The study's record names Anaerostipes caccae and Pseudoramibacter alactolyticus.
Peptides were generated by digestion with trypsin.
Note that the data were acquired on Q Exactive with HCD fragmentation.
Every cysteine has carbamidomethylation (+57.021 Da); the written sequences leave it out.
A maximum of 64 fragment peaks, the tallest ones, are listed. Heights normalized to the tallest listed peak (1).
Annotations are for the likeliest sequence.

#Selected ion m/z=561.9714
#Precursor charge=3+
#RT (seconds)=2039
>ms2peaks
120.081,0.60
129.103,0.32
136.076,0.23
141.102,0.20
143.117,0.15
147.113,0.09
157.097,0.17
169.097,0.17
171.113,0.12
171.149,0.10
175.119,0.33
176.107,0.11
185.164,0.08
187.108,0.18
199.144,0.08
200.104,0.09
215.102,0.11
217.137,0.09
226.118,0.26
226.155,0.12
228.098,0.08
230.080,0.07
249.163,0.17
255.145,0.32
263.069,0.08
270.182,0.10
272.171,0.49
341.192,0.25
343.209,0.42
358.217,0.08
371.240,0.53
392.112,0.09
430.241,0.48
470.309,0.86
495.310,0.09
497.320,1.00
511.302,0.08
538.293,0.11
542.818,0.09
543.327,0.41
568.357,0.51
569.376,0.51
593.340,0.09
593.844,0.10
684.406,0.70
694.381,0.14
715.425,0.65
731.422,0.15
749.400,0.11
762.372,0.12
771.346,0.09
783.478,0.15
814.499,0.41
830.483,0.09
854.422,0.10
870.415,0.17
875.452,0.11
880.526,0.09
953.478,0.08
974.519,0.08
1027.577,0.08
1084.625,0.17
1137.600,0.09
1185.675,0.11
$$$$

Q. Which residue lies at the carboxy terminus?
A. Arginine, written R.

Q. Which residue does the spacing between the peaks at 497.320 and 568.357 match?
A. That is a gap of 71.037, so it matches alanine (A) (residue mass 71.037).

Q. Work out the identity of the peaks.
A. 120.081 [immonium F] | 129.103 [internal-GV-CO] | 141.102 [a2] | 157.097 [internal-GV] | 169.097 [b2] | 171.149 [internal-VV-CO] | 175.119 [y1] | 199.144 [internal-VV] | 226.118 [internal-PQ] | 226.155 [internal-PK] | 249.163 [y4^2+] | 255.145 [y2-NH3] | 272.171 [y2] | 358.217 [y6^2+] | 497.320 [y4] | 538.293 [y15^3+] | 542.818 [y11^2+] | 568.357 [y5] | 593.340 [y12^2+] | 593.844 [y12^2+ isotope] | 694.381 [y13^2+] | 715.425 [y6] | 749.400 [y14-H2O^2+] | 771.346 [b8] | 814.499 [y7] | 870.415 [b9] | 1084.625 [y11] | 1185.675 [y12]

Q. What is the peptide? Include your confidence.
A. APQW(+15.99)TGGGVVFAPKPR
Match probability: 0.90
Runners-up: -